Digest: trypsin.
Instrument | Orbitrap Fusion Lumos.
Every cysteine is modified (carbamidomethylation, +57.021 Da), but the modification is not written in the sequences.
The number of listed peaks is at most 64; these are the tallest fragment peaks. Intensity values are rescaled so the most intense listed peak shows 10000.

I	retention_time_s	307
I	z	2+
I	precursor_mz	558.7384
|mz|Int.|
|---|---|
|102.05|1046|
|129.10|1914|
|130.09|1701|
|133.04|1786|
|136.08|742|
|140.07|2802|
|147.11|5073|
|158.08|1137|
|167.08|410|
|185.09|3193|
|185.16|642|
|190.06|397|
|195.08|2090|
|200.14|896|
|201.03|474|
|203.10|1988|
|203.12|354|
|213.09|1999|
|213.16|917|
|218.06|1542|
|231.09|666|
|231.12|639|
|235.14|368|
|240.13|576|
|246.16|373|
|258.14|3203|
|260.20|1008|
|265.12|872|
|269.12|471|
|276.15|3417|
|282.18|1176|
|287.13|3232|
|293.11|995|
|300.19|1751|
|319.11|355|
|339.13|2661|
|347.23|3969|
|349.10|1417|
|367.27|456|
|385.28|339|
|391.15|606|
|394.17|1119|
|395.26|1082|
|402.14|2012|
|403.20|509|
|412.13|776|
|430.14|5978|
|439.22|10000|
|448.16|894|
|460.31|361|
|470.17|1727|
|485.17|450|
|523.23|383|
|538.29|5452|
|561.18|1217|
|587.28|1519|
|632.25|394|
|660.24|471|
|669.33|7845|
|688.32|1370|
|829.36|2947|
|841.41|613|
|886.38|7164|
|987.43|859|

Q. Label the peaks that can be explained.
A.
a1 102.05
y1-18 129.10
y1-17 130.09
imm. C(cam) 133.04
imm. Y 136.08
y1 147.11
int GC-28 190.06
a2 203.10
b2-18 213.09
int GC 218.06
y2-18 258.14
int YE-28 265.12
y2 276.15
int YE 293.11
int TGC 319.11
int GCM 349.10
int CMV 391.15
b4-18 430.14
y3 439.22
y4 538.29
b5-18 561.18
b6-18 660.24
y5 669.33
y6 829.36
y7 886.38
y8 987.43

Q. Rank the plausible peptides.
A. ETGCMVYEK 99%

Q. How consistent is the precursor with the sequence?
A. Computed m/z 558.7386, giving -0.4 ppm error.

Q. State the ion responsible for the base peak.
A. The signal at m/z 439.22 corresponds to y3, namely the last 3 residues (YEK), charge 1+.

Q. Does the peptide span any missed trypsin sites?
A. Missed sites: 0.

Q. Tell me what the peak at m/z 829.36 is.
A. The peak at m/z 829.36 belongs to y6, i.e. the last 6 residues (CMVYEK), charge 1+.